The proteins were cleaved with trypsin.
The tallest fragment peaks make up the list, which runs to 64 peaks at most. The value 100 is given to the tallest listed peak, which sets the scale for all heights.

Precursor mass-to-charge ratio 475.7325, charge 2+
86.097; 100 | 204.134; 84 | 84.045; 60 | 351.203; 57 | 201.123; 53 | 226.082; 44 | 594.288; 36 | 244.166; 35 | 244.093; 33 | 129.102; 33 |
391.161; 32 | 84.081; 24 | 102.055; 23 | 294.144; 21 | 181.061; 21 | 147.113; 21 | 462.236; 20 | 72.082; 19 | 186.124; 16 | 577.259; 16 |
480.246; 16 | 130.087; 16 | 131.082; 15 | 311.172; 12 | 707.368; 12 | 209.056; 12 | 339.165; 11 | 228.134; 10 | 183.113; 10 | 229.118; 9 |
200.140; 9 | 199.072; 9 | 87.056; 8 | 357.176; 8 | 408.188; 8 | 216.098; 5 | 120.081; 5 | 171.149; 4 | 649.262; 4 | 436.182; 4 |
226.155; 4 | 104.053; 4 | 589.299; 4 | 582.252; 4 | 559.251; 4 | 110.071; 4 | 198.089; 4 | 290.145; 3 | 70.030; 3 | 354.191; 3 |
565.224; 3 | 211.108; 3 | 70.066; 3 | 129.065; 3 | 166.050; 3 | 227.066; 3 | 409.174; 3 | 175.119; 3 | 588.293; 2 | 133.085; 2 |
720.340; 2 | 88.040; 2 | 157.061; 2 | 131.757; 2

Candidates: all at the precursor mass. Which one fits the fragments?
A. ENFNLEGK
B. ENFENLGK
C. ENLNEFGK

C: ENLNEFGK. In terms of matched b and y ions, the counts are 6 for A, 6 for B and 9 for C.

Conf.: high
Explained peaks:
imm. E-H2O 84.045
imm. K-NH3 84.081
imm. L/I 86.097
imm. N 87.056
a1 102.055
imm. F 120.081
y1-H2O 129.102
y1-NH3 130.087
y1 147.113
y2-H2O 186.124
internal NL-CO 200.140
y2 204.134
a2 216.098
b2-H2O 226.082
b2-NH3 227.066
internal NL 228.134
b2 244.093
b3-H2O 339.165
y3 351.203
y6++ 354.191
b3 357.176
internal NEF 391.161
y4-H2O 462.236
y4 480.246
y5-NH3 577.259
b5-H2O 582.252
y5 594.288
y6 707.368